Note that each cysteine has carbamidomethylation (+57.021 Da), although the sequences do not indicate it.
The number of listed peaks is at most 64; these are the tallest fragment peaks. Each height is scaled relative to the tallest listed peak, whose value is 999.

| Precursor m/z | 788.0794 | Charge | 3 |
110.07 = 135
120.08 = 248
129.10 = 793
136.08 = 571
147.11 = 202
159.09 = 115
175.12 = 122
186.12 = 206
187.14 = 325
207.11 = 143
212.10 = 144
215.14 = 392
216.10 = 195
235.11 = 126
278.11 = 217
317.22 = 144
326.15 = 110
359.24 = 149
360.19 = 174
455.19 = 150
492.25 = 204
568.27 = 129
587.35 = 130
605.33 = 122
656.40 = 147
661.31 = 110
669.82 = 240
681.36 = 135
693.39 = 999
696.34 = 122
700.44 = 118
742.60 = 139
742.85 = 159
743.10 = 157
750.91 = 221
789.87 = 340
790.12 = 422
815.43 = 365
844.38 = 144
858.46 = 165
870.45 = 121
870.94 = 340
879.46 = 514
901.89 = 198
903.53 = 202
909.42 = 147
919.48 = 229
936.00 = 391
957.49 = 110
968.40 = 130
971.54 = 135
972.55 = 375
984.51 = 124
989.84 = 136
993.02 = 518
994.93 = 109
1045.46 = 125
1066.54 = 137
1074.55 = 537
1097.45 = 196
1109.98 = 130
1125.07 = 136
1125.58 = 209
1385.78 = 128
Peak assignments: 175.12 -> y1; 359.24 -> y3; 587.35 -> y5; 700.44 -> y6; 972.55 -> y9; 1385.78 -> y13; 693.39 -> y13++; 750.91 -> y14++; 815.43 -> y15++; 879.46 -> y16++; 936.00 -> y17++; 993.02 -> y18++; 1074.55 -> y19++; 1125.07 -> y20++; 215.14 -> b2; 492.25 -> b4; 605.33 -> b5; 870.45 -> y16-H2O++; 870.94 -> y16-NH3++; 984.51 -> y18-NH3++; 360.19 -> b3-H2O; 187.14 -> a2; 186.12 -> int. KG; 216.10 -> int. NT; 278.11 -> int. YN; 136.08 -> imm Y; 1125.58 -> y20++ isotope
Sequences that fit:
1. LTYNLQEDPSTKGNTLLDALR	0.99
Modified residues: none | Chemical formula: C102H168N28O36 | Monoisotopic mass: 2361.2176 Da | Precursor error: -0.5 ppm | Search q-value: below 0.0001 | Neutral mass: 2361.216 Da | Order not shown by the fragments: P9-K12, G13-T15, L17-D18, A19-L20

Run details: Proteomic stable isotope probing was used to identify active members of mouse cecal microbiota that assimilate carbon from glucose. Cecal microbiota were incubated anaerobically in deoxygenated M9 medium with 100% U-13C glucose, and proteins were analysed by metaproteomics to measure 13C incorporation. Sample conditions: organism: mouse cecal microbiota; treatment: 100% U-13C glucose labelling; medium: deoxygenated M9 medium with 0.3 g/L sodium thioglycolate; setting: anaerobic incubation. The digest was prepared with trypsin. Instrument: Orbitrap Fusion Lumos (fragmentation by HCD).